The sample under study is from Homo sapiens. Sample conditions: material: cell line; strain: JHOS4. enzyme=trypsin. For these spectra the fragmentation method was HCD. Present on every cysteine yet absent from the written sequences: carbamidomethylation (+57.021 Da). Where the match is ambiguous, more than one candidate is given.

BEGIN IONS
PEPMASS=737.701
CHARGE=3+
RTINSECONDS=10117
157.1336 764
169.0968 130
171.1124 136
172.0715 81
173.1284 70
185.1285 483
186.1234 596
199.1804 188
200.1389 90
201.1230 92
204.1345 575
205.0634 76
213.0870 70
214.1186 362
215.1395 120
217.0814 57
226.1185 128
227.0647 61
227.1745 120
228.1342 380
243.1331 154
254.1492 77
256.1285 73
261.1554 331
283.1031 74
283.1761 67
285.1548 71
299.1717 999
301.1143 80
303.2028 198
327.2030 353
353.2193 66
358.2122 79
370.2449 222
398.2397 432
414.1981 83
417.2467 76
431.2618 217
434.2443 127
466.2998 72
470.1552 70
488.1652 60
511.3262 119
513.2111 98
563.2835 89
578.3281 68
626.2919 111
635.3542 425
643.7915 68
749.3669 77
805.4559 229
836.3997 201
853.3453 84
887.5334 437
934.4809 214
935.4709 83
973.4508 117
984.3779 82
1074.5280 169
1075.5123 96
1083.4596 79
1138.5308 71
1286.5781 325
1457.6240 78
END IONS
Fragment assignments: 157.13 a2; 185.13 b2; 186.12 y2-H2O; 204.13 y2; 283.10 internal EGN-H2O; 299.17 b3; 301.11 internal EGN; 303.20 y3; 327.20 internal INV; 370.24 a4; 398.24 b4; 414.20 internal LEGN; 434.24 y4; 511.33 b5; 563.28 y5; 643.79 y11++; 749.37 y6; 836.40 y7; 973.45 y8; 1286.58 y11
Best candidate: AINVLLEGNPDTHSWEMVGK selected as M+1
Confidence: 0.80
Other possibilities: AINVLLEGN[Deamidated]PDTHSWEMVGK [0.10]
Organism: Homo sapiens
Observed mass: 2210.081 Da (M+1 peak)